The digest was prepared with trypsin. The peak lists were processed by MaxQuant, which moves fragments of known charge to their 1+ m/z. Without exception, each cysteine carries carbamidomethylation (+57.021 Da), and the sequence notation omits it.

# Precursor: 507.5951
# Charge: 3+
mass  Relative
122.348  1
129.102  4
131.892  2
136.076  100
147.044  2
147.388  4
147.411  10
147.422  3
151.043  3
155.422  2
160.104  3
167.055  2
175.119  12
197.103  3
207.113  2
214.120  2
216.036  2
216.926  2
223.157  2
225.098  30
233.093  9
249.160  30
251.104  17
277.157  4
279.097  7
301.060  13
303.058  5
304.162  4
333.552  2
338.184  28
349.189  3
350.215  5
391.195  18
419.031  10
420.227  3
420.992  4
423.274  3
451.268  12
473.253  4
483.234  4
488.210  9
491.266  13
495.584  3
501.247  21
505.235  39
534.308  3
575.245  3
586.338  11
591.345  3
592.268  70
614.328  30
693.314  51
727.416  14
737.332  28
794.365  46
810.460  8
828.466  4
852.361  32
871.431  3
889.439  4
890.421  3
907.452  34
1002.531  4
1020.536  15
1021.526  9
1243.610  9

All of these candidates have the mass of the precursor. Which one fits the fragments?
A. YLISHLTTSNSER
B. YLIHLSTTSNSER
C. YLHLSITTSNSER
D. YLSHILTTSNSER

Answer: D (YLSHILTTSNSER).

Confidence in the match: 0.99
Peak annotations: imm Y (136.076) | y5 (592.268) | y6 (693.314) | y7 (794.365) | y4 (505.235) | y8 (907.452) | b5 (614.328) | a2 (249.160) | int SH (225.098) | int LSH (338.184) | b4 (501.247) | y3 (391.195) | y9 (1020.536) | b6 (727.416) | int LSHI (451.268) | y1 (175.119) | a5 (586.338) | y4-NH3 (488.210) | b7-H2O (810.460) | y2 (304.162) | a4 (473.253) | b7 (828.466) | y9-H2O (1002.531) | b2 (277.157) | b4-H2O (483.234) | y8-H2O (889.439) | y8-NH3 (890.421) | y5-NH3 (575.245) | int SH-CO (197.103)